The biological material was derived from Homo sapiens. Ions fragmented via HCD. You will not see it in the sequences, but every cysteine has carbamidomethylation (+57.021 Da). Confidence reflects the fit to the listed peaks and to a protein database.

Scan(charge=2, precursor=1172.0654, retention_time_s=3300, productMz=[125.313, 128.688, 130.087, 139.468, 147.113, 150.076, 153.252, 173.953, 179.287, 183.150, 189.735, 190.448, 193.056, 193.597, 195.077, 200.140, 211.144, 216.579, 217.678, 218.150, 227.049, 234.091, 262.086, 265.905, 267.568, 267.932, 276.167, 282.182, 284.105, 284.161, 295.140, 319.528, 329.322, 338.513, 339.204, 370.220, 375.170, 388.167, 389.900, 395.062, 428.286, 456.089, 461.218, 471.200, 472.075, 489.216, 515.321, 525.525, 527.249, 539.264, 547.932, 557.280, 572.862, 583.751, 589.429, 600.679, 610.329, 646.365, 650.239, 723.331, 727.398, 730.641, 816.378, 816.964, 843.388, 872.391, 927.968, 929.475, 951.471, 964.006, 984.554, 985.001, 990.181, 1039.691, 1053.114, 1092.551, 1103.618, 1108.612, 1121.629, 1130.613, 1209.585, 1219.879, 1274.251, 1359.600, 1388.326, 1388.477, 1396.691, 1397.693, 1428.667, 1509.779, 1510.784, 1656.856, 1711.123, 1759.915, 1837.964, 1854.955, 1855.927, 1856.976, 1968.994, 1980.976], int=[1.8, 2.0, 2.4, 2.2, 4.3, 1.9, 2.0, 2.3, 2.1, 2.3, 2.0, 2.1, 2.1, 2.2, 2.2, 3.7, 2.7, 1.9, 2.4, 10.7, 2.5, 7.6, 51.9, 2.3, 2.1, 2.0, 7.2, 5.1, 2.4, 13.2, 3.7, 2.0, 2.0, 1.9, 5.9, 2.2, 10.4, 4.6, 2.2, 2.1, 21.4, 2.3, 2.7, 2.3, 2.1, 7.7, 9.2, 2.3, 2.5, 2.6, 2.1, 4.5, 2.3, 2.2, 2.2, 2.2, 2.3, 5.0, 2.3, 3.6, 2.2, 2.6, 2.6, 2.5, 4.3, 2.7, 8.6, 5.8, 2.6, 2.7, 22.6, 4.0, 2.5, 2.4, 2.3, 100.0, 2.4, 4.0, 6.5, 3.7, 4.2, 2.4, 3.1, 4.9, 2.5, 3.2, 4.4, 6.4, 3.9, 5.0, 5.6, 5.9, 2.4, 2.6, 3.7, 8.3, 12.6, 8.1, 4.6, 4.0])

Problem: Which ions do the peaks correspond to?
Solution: 130.09 is y1-NH3, 147.11 is y1, 200.14 is y2-H2O, 218.15 is y2, 234.09 is a2, 262.09 is b2, 282.18 is int(PLA), 339.20 is int(PQI), 375.17 is b3, 388.17 is int(CIN), 428.29 is y4, 461.22 is a4, 471.20 is b4-H2O, 489.22 is b4, 515.32 is y5, 557.28 is int(PQIMS), 646.37 is y6, 816.38 is b7-H2O, 927.97 is y16^2, 929.48 is b8-H2O, 984.55 is y9, 985.00 is y17^2, 1103.62 is y10-H2O, 1121.63 is y10, 1359.60 is b11, 1396.69 is y12, 1397.69 is y12 isotope, 1509.78 is y13, 1510.78 is y13 isotope, 1656.86 is y14, 1854.96 is y16, 1968.99 is y17

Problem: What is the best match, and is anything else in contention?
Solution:
1. TCINPTFICDHPQIMSPLAK - almost certain, 99%